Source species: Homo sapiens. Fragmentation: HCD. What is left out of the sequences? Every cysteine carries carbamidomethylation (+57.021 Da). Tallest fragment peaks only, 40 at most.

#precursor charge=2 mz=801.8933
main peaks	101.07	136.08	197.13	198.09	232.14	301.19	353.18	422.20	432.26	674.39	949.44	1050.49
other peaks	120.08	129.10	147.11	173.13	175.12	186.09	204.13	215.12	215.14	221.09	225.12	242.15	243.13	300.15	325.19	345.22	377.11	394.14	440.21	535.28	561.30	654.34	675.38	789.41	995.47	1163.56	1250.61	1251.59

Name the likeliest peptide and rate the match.
(-17.03)-QLQSLTCDLESLRG
Confidence: almost certain, 99%

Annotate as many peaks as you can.
1050.49 y9 | 422.20 b4-H2O | 353.18 b3 | 432.26 y4 | 949.44 y8 | 101.07 immonium Q | 232.14 y2 | 674.39 y6 | 197.13 a2 | 440.21 b4 | 789.41 y7 | 561.30 y5 | 1250.61 y11 | 225.12 b2 | 345.22 y3 | 215.12 y2-NH3 | 1163.56 y10 | 242.15 internal LQ | 215.14 internal LT | 654.34 b6 | 535.28 b5-H2O | 243.13 internal LE | 377.11 internal TCD | 325.19 a3

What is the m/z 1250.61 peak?
m/z: 1250.61 | Ion: y11 | Description: the last 11 residues (SLTCDLESLRG), charge 1+